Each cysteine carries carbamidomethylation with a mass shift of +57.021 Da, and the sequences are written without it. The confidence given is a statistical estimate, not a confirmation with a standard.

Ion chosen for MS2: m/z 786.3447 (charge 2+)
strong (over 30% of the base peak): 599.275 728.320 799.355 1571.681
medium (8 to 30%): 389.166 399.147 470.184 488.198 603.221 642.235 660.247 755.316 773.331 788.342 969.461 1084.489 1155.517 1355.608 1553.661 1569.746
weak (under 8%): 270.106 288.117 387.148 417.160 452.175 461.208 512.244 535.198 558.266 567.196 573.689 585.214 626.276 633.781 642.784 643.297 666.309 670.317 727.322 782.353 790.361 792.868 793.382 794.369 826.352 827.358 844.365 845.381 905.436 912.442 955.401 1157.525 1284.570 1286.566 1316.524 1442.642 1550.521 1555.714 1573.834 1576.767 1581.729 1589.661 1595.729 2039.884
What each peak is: b3-18 at 270.106 | b3 at 288.117 | internal AEAD at 387.148 | a4 at 389.166 | b4-18 at 399.147 | b4 at 417.160 | b5-18 at 470.184 | b5 at 488.198 | y4 at 512.244 | b6-18 at 585.214 | y5 at 599.275 | b6 at 603.221 | y12-18(2+) at 633.781 | b7-18 at 642.235 | y12(2+) at 642.784 | b7 at 660.247 | y6 at 728.320 | b8-18 at 755.316 | b8 at 773.331 | y7 at 799.355 | b9-18 at 826.352 | b9 at 844.365 | y8 at 912.442 | b10-18 at 955.401 | y9 at 969.461 | y10 at 1084.489 | y11 at 1155.517 | y12 at 1284.570 | y13 at 1355.608 | y14 at 1442.642 | prec at 1571.681
Best candidate: ESAEADGLAESSYSR (confidence 0.99)
PTMs: none
Calculated mass: 1570.6747 Da
Share of listed intensity explained: 76%
Bond coverage: 11 of 14
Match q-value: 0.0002
Taxon: Mus musculus
Observed mass: 1570.675 Da
Order not fixed by the main ion series: S12-R15

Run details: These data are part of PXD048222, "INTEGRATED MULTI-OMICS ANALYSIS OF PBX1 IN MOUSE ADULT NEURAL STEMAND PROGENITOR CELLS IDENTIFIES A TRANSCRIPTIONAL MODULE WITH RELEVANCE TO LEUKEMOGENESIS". The sample derives from Mus musculus. The study examines how the transcription factor PBX1 acts in adult mouse neurogenesis, combining ChIP-seq, ATAC-seq, RNA-seq and spatial transcriptomics. Mass spectrometry was used to validate predicted PBX1 interaction partners, such as the class I bHLH proteins TCF3, TCF4 and TCF12, in adult neural stem and progenitor cells. The protein sample was treated with trypsin for digestion. Instrument = timsTOF Pro 2. These are deconvoluted peaks, so an ion of higher charge, the precursor included, can appear at its 1+ m/z.